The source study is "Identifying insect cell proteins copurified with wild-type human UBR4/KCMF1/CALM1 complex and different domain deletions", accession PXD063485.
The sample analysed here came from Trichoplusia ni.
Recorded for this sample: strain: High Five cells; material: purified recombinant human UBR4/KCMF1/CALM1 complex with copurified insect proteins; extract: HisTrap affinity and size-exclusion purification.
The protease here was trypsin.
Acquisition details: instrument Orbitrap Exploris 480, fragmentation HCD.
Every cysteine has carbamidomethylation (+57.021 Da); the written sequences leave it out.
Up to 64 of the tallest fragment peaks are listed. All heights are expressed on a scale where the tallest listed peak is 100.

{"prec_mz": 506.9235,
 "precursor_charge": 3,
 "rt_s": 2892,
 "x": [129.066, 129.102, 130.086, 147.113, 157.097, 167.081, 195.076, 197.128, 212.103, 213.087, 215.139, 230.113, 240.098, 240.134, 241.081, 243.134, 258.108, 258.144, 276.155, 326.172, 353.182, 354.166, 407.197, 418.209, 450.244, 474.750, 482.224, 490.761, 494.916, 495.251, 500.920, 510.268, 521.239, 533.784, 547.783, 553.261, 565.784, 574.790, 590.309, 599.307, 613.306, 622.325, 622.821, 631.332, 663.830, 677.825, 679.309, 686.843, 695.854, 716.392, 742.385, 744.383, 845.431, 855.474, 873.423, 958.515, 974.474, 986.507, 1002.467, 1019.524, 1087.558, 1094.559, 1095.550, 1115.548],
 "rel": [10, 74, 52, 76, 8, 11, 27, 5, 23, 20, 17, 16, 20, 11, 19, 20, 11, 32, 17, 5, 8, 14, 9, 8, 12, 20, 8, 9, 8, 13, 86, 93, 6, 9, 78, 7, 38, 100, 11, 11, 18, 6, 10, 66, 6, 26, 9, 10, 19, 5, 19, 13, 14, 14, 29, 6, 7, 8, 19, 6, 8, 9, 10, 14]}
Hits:
  QELEALRSANMEK - very high, 99%
Formula: C62H107N19O23S; Calculated monoisotopic mass: 1517.7508 Da; Precursor mass error: -1.4 ppm; Matched intensity: 74%; Protein match: Nucleoprotein TPR (LOC113495827, A0A7E5VQQ7); Position in protein: 1555-1567; Order not fixed by the main ion series: S8-A9
Fragment assignments: 129.102 -> y1-H2O | 130.086 -> y1-NH3 | 147.113 -> y1 | 215.139 -> int EL-CO | 230.113 -> a2 | 240.098 -> b2-H2O | 241.081 -> b2-NH3 | 243.134 -> int EL | 258.108 -> b2 | 258.144 -> y2-H2O | 276.155 -> y2 | 353.182 -> b3-H2O | 354.166 -> b3-NH3 | 407.197 -> y3 | 418.209 -> y7(2+) | 474.750 -> y8(2+) | 482.224 -> b4-H2O | 490.761 -> b9-H2O(2+) | 500.920 -> precursor-H2O(3+) | 510.268 -> y9(2+) | 521.239 -> y4 | 547.783 -> b10-H2O(2+) | 553.261 -> b5-H2O | 565.784 -> y10-H2O(2+) | 574.790 -> y10(2+) | 613.306 -> b11-H2O(2+) | 622.325 -> y11-H2O(2+) | 622.821 -> y11-NH3(2+) | 631.332 -> y11(2+) | 677.825 -> b12-H2O(2+) | 679.309 -> y6 | 695.854 -> y12(2+) | 1019.524 -> y9 | 1094.559 -> b10-H2O | 1095.550 -> b10-NH3